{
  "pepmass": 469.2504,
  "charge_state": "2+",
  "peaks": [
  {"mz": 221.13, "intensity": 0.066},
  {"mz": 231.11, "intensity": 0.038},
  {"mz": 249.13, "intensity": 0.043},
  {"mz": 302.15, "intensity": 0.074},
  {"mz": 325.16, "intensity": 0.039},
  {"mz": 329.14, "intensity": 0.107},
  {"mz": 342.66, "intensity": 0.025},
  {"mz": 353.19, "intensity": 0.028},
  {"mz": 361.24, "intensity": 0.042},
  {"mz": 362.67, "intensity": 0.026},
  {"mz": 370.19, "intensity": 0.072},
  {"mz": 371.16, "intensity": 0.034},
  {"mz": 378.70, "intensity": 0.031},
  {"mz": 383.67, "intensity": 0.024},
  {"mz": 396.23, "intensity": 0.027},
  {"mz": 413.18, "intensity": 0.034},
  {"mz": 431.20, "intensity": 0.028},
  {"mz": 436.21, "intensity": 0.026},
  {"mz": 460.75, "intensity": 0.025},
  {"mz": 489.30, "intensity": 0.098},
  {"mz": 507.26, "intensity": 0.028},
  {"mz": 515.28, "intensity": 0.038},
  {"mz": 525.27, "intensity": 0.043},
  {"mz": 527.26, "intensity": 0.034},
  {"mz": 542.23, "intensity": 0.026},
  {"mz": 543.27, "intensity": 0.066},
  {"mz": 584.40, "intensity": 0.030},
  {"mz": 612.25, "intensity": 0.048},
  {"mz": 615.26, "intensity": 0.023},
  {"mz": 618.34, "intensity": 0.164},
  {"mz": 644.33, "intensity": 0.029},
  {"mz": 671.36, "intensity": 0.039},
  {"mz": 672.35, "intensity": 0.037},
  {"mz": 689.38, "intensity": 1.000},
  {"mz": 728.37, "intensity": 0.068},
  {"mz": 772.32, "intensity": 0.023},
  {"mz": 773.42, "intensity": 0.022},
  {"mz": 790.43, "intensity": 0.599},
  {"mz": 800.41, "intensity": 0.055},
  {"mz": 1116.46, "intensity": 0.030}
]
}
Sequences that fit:
  FTAEQITK (prob. 0.99)
Mods: none; Share of listed intensity explained: 70%; Bond coverage: 5 of 7; Observed mass: 936.486 Da; Termini: one end was not made by the enzyme; Order taken from the database: I6-K8
Fragment matches:
y3 361.24
y4 489.30
y5 618.34
y6 689.38
y7 790.43
b2 249.13
y6-H2O 671.36
y6-NH3 672.35
b2-H2O 231.11
b3-H2O 302.15
a2 221.13
internal AEQ 329.14

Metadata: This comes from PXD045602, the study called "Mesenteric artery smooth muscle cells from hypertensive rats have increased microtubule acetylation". Sample source (organism): Rattus norvegicus. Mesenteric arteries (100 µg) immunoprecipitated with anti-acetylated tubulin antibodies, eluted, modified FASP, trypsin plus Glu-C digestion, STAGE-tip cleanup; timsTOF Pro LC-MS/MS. The sample: material: mesenteric artery; extract: anti-acetylated tubulin immunoprecipitation, trypsin and Glu-C digest. Peptides were generated by digestion with trypsin. Measurements were performed with timsTOF Pro as the instrument. Fragments with a clear isotope pattern were recalculated as singly charged ions.